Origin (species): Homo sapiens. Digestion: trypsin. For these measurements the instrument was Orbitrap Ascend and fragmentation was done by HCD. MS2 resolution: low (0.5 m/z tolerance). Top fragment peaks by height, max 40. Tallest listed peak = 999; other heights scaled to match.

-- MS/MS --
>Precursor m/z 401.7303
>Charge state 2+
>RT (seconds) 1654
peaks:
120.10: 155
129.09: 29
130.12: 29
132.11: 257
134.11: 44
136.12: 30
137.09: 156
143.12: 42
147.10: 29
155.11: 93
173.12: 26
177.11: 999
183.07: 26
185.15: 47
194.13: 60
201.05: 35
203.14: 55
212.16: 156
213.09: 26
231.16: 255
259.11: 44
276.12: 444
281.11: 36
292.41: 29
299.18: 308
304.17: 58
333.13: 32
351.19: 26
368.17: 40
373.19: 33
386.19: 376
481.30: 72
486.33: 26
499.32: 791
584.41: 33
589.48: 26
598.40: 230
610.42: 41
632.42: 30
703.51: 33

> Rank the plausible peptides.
{"FGVLGSSK[+8.0142]": 0.98}

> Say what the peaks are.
[(137.09, "y1-H2O"), (155.11, "y1"), (177.11, "a2"), (276.12, "a3"), (304.17, "b3"), (368.17, "y4-H2O"), (386.19, "y4"), (481.30, "y5-H2O"), (499.32, "y5"), (598.40, "y6")]

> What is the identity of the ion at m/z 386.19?
The ion at m/z 386.19 is y4, corresponding to the last 4 residues (GSSK), charge 1+.

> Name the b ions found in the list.
b3.

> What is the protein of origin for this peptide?
1-acyl-sn-glycerol-3-phosphate acyltransferase gamma (AGPAT3, Q9NRZ7), residues 112 to 119.